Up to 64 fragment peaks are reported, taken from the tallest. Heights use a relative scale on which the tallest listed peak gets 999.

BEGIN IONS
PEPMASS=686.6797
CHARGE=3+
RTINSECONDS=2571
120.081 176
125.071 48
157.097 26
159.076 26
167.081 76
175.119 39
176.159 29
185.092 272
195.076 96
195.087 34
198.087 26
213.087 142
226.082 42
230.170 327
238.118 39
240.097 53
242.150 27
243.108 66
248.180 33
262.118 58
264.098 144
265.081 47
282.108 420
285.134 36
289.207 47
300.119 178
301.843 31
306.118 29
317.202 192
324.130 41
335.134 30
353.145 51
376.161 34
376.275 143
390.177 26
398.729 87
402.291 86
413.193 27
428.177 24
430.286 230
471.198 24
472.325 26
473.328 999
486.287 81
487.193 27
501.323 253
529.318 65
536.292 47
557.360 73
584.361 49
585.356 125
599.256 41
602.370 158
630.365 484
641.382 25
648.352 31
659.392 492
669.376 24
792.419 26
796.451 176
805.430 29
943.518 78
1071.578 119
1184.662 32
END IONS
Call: DPSAGGFNQLGAFHGEPK(+229.16)
Conf.: near certain
Next best: nothing close
Modified residues: a TMT 6/10/11-plex tag on K18
Precursor mass error: +0.2 ppm
Backbone bonds with an ion: 11 of 17
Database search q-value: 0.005
From protein: Hemocyanin type 1 (A0A7R6RYX0)
Precursor neutral mass: 2057.017 Da
Order not shown by the fragments: D1-P2, A4-G5, G6-Q9, G11-A12
Fragment assignments: {"473.328": "y2", "659.392": "y4", "282.108": "b3-H2O", "230.170": "whole tag", "185.092": "a2", "300.119": "b3", "796.451": "y5", "120.081": "Imm-F", "602.370": "y3", "376.275": "y1", "213.087": "b2", "1071.578": "y8", "195.076": "b2-H2O", "398.729": "y5²⁺", "943.518": "y6", "243.108": "internal-NQ", "262.118": "internal-FN", "353.145": "b4-H2O", "584.361": "y3-H2O", "536.292": "y8²⁺", "324.130": "internal-HGE", "285.134": "internal-FH", "376.161": "internal-GGFN", "195.087": "internal-HG", "1184.662": "y9", "648.352": "y10-NH3²⁺", "306.118": "internal-HGE-H2O", "242.150": "internal-QL", "413.193": "internal-GAFH", "159.076": "internal-SA", "390.177": "internal-FNQ", "641.382": "y4-H2O", "428.177": "b5", "471.198": "internal-FHGE"}

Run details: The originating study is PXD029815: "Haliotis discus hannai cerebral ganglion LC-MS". The sample was sourced from Haliotis discus hannai. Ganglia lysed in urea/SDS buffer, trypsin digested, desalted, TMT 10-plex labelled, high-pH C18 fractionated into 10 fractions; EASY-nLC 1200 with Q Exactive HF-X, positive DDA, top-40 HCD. Experimental condition: run type: fraction series; material: cerebral ganglion; time of day: 00:00 (group D) and 12:00 (group L) mixed in TMT set. Cleaved with trypsin. Fragmented by HCD.